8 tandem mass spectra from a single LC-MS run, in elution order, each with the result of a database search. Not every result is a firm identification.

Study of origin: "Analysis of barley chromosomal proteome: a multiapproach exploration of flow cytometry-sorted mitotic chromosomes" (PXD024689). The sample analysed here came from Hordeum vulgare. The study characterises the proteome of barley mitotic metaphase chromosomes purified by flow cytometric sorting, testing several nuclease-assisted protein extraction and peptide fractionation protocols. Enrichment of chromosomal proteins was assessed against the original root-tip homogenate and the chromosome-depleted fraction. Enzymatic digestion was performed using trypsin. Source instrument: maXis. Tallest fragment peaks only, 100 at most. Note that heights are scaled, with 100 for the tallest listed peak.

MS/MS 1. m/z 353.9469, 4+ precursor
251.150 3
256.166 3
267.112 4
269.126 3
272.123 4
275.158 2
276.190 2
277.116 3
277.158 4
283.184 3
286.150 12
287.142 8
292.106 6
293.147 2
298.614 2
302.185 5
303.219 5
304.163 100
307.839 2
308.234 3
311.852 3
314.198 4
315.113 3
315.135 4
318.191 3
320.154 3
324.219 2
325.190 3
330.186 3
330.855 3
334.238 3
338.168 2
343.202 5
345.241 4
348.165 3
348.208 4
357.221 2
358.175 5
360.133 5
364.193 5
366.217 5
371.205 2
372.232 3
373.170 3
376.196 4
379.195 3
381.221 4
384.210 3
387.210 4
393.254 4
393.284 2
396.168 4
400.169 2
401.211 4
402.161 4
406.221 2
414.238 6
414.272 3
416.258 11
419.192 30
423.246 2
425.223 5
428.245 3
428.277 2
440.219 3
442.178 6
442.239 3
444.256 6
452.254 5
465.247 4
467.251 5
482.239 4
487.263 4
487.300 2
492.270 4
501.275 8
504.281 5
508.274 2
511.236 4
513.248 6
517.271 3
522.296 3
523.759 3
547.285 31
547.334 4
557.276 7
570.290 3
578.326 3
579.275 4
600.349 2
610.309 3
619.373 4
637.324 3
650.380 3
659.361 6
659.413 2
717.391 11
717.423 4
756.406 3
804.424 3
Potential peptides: no reliable match

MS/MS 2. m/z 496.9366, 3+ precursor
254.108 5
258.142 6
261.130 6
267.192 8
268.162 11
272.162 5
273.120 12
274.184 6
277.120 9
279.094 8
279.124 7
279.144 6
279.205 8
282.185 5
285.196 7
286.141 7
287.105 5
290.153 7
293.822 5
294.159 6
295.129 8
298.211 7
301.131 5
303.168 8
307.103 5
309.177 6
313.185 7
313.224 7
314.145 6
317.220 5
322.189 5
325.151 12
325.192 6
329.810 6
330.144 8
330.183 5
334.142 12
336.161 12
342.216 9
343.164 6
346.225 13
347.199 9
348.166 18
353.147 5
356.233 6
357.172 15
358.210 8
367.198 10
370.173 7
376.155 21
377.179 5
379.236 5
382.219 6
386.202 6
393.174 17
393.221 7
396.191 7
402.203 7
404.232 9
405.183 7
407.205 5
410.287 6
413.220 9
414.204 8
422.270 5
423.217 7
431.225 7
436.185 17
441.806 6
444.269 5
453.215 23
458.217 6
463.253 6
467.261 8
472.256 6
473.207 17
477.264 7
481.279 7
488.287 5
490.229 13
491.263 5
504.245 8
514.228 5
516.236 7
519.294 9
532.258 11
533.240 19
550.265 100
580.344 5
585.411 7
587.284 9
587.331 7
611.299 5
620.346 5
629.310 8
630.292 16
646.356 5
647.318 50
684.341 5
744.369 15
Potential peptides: {"LKAFEGVPPPYDR": "probable, 90%"}
Fragment assignments:
273.120: y2-NH3
286.141: internal EGV
313.224: b3
334.142: internal FEG
376.155: internal PYD
413.220: y7-H2O++
436.185: y3-NH3
453.215: y3
473.207: internal PPYD
491.263: parent-NH3+++
532.258: y4-H2O
533.240: y4-NH3
550.265: y4
629.310: y5-H2O
630.292: y5-NH3
646.356: b6
647.318: y5
744.369: y6

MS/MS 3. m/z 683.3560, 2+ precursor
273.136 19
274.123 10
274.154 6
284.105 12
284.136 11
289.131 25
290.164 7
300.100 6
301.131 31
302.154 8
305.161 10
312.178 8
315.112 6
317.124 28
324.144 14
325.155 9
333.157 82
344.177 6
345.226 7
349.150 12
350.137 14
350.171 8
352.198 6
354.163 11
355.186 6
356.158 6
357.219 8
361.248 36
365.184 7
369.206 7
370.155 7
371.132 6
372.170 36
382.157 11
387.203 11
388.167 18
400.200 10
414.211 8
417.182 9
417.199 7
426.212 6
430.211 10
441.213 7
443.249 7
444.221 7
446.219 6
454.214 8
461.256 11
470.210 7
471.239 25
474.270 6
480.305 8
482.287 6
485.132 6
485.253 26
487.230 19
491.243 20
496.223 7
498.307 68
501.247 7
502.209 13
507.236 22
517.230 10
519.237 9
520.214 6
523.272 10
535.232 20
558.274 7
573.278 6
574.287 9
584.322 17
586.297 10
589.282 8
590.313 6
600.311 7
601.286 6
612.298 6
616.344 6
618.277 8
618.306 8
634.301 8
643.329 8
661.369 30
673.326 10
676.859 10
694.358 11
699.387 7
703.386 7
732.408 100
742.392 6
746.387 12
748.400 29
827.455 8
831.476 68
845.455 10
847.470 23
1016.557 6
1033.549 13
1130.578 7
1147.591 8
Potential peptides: not identified

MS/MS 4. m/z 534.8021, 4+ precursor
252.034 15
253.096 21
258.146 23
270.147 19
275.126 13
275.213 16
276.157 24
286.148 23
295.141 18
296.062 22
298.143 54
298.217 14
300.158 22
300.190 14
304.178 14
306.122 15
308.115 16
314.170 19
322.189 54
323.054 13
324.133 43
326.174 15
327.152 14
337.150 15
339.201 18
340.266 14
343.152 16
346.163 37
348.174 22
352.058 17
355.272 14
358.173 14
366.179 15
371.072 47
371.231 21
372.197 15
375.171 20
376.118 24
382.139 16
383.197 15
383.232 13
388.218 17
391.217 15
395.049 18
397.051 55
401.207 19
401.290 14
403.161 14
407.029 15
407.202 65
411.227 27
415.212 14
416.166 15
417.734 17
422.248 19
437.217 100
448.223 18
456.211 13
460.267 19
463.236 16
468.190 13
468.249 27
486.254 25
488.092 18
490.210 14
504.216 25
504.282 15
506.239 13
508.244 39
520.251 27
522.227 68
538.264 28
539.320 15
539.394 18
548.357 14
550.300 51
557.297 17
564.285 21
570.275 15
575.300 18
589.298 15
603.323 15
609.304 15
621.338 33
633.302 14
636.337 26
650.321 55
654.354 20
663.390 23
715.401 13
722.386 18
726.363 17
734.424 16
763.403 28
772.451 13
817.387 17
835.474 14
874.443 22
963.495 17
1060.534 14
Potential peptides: {"KLILAHDLATPAELKDMEK": "probable, 90%"}
Fragment assignments:
258.146: y2-H2O
276.157: y2
355.272: b3
407.202: y3
504.216: y4-H2O
522.227: y4
539.394: b5
633.302: y5-NH3
650.321: y5
763.403: y6
874.443: y7-H2O
963.495: y8
1060.534: y9

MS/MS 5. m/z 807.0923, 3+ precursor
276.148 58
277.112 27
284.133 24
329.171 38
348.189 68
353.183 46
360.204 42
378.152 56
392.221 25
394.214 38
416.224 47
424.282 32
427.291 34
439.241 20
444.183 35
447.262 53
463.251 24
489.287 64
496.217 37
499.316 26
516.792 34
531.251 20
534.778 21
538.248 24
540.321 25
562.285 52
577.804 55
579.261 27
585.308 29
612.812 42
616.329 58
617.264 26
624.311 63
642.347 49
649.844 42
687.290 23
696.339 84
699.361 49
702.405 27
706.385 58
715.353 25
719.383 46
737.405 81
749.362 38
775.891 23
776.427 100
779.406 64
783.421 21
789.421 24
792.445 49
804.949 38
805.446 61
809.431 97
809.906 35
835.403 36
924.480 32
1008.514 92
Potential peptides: {"GVHSDKLPPVMHITDLTMVNSK": "probable, 90%"}
Fragment assignments:
276.148: b3-H2O
348.189: y3
360.204: b7-H2O++
447.262: y4
496.217: b5
562.285: internal PPVMH
624.311: b6
649.844: b12++
706.385: b13++
719.383: b7-H2O
737.405: b7
792.445: y7
1008.514: y9

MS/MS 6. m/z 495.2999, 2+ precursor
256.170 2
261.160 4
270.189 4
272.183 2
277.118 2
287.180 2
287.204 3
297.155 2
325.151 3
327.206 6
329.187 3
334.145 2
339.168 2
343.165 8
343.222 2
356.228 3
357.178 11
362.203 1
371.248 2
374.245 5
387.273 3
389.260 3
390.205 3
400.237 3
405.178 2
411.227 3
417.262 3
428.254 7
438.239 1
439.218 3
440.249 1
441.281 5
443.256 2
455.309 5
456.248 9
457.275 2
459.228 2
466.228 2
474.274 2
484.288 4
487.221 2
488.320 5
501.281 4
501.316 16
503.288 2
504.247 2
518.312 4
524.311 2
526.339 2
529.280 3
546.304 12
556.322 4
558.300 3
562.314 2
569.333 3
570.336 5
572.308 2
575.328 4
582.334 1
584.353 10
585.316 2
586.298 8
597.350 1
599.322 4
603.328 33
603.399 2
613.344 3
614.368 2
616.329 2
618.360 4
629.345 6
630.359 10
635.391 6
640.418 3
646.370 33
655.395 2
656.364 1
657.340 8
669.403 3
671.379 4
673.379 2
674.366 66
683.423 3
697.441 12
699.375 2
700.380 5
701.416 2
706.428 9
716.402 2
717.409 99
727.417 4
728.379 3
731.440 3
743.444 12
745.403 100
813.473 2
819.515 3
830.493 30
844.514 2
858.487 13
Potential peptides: not identified

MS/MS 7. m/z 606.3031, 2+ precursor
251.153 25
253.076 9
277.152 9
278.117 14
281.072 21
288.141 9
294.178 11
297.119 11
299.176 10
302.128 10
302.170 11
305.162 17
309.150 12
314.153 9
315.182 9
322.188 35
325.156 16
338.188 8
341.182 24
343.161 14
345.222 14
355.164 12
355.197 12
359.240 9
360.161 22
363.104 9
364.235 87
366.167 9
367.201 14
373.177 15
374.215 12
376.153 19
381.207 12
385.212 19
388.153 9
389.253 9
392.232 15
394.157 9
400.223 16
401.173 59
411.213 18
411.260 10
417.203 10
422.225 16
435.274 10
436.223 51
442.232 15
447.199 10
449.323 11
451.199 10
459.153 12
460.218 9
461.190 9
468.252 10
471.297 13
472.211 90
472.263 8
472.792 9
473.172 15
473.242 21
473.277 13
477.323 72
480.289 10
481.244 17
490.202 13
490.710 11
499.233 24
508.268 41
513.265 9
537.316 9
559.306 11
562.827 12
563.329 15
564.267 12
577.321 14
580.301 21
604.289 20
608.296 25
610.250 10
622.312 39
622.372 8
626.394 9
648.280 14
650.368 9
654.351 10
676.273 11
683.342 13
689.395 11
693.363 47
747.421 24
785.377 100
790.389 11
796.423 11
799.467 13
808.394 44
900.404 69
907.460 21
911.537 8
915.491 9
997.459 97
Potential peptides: {"TLPDYNWFR": "probable, 95%"}
Fragment assignments:
294.178: b3-H2O
305.162: y2-NH3
322.188: y2
376.153: internal PDY
499.233: y7++
508.268: y3
622.312: y4
676.273: internal PDYNW
785.377: y5
900.404: y6
997.459: y7

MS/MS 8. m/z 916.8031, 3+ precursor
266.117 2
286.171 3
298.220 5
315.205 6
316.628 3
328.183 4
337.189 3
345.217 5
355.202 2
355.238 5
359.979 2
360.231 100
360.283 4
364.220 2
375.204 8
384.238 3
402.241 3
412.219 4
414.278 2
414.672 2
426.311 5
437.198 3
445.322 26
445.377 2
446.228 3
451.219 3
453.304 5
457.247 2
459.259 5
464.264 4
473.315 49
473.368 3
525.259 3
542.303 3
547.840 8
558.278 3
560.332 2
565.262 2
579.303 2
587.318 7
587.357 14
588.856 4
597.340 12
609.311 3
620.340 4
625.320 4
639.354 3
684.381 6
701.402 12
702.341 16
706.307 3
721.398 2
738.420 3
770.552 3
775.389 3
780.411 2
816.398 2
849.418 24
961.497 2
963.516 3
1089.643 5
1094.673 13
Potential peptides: no reliable match